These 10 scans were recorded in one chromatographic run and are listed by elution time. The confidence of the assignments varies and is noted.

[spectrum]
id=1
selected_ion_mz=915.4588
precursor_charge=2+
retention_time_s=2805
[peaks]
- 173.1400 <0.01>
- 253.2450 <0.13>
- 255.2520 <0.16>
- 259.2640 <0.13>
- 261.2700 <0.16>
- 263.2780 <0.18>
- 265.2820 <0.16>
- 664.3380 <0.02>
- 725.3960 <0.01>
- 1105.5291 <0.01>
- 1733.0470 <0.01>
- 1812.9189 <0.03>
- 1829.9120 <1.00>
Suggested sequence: (tmtpro)-QAC(cam)PTQDC(cam)NK(tmtpro) [60%]
Identified fragments: 664.3380 [b3]; 725.3960 [y3]; 1105.5291 [b7]; 1829.9120 [prec]

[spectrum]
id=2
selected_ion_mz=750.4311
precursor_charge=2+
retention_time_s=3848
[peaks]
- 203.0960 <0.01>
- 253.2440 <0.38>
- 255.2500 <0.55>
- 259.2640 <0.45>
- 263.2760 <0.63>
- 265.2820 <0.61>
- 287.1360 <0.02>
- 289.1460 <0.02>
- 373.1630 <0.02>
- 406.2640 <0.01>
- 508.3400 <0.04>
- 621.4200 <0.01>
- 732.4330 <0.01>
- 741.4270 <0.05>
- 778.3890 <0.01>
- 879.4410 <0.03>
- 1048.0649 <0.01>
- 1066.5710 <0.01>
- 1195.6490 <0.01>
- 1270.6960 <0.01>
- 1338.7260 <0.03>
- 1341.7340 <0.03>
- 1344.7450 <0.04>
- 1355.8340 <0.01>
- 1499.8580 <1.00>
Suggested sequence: (tmtpro)-TASGEEIGK(tmtpro) [45%]
Identified fragments: 406.2640 [b1]; 508.3400 [y2]; 621.4200 [y3]; 741.4270 [prec-18^2+]; 879.4410 [b6]; 1499.8580 [prec]

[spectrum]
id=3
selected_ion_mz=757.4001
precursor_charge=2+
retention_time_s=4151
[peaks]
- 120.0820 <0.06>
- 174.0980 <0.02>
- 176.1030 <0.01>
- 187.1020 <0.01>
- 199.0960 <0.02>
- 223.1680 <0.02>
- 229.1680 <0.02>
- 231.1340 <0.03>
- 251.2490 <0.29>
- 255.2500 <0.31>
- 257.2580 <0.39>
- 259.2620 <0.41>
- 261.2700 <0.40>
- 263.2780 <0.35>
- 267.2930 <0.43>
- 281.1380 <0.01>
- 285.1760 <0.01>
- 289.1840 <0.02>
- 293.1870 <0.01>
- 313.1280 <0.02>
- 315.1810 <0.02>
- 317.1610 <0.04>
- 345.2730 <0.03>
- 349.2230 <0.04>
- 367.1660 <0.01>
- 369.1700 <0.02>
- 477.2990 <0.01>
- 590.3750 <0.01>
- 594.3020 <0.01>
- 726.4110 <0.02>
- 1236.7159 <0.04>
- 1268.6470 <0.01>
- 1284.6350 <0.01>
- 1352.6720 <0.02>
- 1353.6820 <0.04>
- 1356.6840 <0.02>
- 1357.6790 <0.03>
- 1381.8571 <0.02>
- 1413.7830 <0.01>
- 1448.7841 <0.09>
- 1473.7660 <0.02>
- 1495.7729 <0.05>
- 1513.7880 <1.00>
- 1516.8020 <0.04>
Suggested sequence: (tmtpro)-TALNSESNFAR [50%]
Identified fragments: 120.0820 [imm F]; 477.2990 [b2]; 590.3750 [b3]; 594.3020 [y5]; 1268.6470 [b9]; 1513.7880 [prec]

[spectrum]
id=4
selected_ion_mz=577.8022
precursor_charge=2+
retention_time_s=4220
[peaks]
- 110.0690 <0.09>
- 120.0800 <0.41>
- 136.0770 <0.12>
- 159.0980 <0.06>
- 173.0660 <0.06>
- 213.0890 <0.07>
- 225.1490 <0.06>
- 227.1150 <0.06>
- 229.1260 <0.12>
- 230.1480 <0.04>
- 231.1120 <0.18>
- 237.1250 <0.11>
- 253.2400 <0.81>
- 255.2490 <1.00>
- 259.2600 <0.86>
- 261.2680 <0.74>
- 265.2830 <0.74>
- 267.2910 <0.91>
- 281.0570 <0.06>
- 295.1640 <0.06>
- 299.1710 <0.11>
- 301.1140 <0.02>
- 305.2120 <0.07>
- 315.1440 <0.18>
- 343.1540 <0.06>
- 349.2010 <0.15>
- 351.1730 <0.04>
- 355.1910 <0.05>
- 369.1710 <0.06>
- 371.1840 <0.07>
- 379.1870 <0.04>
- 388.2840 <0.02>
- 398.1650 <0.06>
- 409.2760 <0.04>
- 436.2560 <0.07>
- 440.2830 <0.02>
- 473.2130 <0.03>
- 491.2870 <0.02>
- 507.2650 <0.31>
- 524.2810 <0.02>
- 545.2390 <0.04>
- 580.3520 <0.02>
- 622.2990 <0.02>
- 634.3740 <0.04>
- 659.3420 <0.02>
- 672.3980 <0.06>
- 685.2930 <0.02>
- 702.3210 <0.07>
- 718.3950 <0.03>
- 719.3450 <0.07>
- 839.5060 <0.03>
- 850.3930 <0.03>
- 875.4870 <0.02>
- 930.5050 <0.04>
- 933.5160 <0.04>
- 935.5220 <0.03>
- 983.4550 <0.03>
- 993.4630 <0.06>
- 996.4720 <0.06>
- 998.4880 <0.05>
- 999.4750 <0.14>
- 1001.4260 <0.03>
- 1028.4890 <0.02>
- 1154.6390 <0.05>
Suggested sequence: (tmtpro)-MPDGQFR [35%]
Identified fragments: 120.0800 [imm F]; 305.2120 [cleaved tag]; 351.1730 [y6-18^2+]; 436.2560 [b1]; 507.2650 [y4]; 622.2990 [y5]; 702.3210 [y6-17]; 719.3450 [y6]

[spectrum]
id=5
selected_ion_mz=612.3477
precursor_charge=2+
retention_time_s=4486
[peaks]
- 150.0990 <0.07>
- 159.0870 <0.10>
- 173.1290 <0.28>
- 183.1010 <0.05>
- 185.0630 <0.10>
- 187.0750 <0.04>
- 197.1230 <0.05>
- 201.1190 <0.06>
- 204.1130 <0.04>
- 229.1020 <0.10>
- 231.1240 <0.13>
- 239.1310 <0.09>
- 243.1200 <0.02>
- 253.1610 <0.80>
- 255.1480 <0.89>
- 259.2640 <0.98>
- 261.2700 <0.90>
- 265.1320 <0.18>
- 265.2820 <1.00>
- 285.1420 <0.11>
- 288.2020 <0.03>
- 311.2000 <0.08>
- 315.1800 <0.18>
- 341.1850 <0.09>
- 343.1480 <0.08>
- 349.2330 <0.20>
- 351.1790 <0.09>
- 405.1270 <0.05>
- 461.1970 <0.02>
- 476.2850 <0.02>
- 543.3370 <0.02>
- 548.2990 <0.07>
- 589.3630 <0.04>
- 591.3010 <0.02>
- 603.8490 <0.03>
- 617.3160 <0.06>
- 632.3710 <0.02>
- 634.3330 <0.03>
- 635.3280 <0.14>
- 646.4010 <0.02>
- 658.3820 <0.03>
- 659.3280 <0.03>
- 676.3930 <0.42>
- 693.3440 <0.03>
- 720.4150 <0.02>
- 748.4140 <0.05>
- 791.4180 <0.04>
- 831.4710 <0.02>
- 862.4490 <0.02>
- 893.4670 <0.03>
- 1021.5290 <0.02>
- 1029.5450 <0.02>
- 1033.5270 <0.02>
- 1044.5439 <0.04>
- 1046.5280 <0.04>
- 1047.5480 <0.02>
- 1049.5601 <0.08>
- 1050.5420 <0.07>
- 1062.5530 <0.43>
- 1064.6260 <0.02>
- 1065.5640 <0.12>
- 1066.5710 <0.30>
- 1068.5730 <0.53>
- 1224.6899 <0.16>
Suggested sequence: (tmtpro)-GADSLTSLR [90%]
Matched intensity: 10%; Bond coverage: 7 of 8; Residues the ladder does not order: T6-S7
Identified fragments: 288.2020 [y2]; 476.2850 [y4]; 548.2990 [b3]; 589.3630 [y5]; 617.3160 [b4-18]; 635.3280 [b4]; 658.3820 [y6-18]; 676.3930 [y6]; 720.4150 [a5]; 748.4140 [b5]; 791.4180 [y7]; 862.4490 [y8]; 1049.5601 [b8]

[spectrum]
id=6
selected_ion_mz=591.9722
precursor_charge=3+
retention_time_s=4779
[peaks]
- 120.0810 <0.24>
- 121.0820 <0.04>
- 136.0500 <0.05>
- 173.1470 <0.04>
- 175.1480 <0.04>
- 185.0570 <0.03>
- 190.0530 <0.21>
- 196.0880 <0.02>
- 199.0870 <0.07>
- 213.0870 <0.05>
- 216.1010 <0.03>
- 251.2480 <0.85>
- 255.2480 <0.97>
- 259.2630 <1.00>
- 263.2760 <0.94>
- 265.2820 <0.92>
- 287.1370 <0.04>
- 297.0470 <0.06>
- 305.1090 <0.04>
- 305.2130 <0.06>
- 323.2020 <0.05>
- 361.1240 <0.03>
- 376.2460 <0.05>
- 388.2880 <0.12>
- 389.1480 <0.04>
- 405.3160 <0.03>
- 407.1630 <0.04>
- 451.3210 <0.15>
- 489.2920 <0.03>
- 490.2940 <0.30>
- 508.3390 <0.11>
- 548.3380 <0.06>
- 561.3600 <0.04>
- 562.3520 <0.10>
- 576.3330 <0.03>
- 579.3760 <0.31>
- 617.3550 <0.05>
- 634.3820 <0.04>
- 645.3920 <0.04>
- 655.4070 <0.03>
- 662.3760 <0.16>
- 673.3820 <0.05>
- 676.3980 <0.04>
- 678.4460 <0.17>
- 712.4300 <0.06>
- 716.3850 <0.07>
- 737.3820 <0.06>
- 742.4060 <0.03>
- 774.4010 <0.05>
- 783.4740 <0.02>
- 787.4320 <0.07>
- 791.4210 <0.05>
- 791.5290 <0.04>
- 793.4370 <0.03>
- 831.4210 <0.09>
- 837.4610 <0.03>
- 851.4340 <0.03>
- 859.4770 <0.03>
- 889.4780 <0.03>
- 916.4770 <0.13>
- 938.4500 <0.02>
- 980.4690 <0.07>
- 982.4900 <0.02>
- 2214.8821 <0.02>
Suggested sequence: (tmtpro)-ANPEDC(cam)AGFGK(tmtpro) [90%]
Matched intensity: 14%; Bond coverage: 9 of 10; Residues the ladder does not order: P3-E4
Identified fragments: 120.0810 [imm F]; 305.2130 [cleaved tag]; 376.2460 [b1]; 451.3210 [y1]; 490.2940 [b2]; 508.3390 [y2]; 655.4070 [y3]; 712.4300 [y4]; 716.3850 [b4]; 783.4740 [y5]; 831.4210 [b5]

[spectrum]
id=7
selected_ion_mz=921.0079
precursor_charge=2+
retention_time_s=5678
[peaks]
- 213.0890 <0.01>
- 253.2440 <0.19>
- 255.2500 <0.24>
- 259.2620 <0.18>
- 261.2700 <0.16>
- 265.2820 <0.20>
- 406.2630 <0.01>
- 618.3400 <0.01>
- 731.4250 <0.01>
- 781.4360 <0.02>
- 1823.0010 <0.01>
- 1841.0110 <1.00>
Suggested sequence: (tmtpro)-TPDISIEGSDAK(tmtpro) [90%]
Matched intensity: 52%; Bond coverage: 4 of 11; Residues the ladder does not order: P2-D3, S5-E7, G8-K12
Identified fragments: 406.2630 [b1]; 618.3400 [b3]; 731.4250 [b4]; 781.4360 [y5]; 1841.0110 [prec]

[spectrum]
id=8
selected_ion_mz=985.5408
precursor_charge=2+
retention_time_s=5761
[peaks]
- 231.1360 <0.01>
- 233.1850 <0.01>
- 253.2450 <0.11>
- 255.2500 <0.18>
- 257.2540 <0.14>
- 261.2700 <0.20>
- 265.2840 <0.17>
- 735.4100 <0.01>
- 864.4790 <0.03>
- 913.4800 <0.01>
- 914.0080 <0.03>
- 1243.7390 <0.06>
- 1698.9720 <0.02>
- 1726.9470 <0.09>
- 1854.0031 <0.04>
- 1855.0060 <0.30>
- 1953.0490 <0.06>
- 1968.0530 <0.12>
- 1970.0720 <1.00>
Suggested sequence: (tmtpro)-IYDK(tmtpro)DPEGTVQP [70%]
Identified fragments: 735.4100 [b7^2+]; 1243.7390 [b5]; 1726.9470 [b10]; 1855.0060 [b11]; 1970.0720 [prec]

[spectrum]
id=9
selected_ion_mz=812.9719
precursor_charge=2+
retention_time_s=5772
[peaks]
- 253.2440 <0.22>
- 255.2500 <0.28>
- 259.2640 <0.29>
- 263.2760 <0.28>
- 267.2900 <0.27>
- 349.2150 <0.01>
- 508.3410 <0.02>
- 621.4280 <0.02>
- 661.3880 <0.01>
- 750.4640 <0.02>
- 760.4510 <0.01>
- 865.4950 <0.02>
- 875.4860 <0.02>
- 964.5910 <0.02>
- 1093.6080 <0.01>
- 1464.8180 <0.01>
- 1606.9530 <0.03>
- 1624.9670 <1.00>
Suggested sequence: (tmtpro)-AGVEVDELGK(tmtpro) [90%]
Matched intensity: 5%; Bond coverage: 6 of 9; Residues the ladder does not order: A1-V3, G9-K10
Identified fragments: 508.3410 [y2]; 621.4280 [y3]; 661.3880 [b4]; 750.4640 [y4]; 760.4510 [b5]; 865.4950 [y5]; 875.4860 [b6]; 1093.6080 [y7]

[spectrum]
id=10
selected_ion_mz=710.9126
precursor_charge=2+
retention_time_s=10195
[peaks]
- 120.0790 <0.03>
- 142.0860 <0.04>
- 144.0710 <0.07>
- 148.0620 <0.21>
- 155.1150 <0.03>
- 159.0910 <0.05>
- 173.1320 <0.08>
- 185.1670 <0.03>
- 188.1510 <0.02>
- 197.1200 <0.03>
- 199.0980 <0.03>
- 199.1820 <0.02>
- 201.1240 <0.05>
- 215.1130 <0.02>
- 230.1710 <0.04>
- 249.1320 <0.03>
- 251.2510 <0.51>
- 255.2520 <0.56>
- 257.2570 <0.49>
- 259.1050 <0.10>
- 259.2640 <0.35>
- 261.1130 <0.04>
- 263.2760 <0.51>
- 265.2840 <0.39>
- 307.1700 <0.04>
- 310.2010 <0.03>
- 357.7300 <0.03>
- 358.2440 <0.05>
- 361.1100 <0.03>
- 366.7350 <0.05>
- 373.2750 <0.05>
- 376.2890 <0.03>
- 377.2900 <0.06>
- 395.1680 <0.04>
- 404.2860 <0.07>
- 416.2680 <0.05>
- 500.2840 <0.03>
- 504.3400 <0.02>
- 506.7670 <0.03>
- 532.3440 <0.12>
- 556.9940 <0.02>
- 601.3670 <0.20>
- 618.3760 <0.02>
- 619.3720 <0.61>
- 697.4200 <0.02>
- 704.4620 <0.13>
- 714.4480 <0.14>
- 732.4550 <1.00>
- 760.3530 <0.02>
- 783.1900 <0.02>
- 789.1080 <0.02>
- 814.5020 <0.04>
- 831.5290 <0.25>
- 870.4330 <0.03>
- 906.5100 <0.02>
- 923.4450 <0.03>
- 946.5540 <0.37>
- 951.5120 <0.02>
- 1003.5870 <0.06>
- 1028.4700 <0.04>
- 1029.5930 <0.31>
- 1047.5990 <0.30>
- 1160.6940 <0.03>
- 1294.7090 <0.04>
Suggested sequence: (tmtpro)-VQSLVDTILE [99%]
Matched intensity: 47%; Bond coverage: 9 of 9; Residues the ladder does not order: none
Identified fragments: 148.0620 [y1]; 201.1240 [int(SL)]; 376.2890 [a1]; 404.2860 [b1]; 504.3400 [a2]; 532.3440 [b2]; 601.3670 [b3-18]; 619.3720 [b3]; 704.4620 [a4]; 714.4480 [b4-18]; 732.4550 [b4]; 814.5020 [b5-17]; 831.5290 [b5]; 946.5540 [b6]; 1029.5930 [b7-18]; 1047.5990 [b7]; 1160.6940 [b8]

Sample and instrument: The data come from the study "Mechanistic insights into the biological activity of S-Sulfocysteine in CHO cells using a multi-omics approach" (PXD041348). Organism: Cricetulus griseus. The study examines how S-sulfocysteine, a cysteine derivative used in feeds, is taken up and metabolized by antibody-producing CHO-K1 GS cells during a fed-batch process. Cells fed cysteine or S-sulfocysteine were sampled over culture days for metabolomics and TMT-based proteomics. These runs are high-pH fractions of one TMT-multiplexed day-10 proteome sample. Sample conditions: run type: fraction series; strain: CHO-K1 GS; material: cells; extract: tryptic peptides, high pH reversed-phase fraction; fraction: fraction 2. Proteins were cut into peptides with trypsin. Which instrument? timsTOF Pro.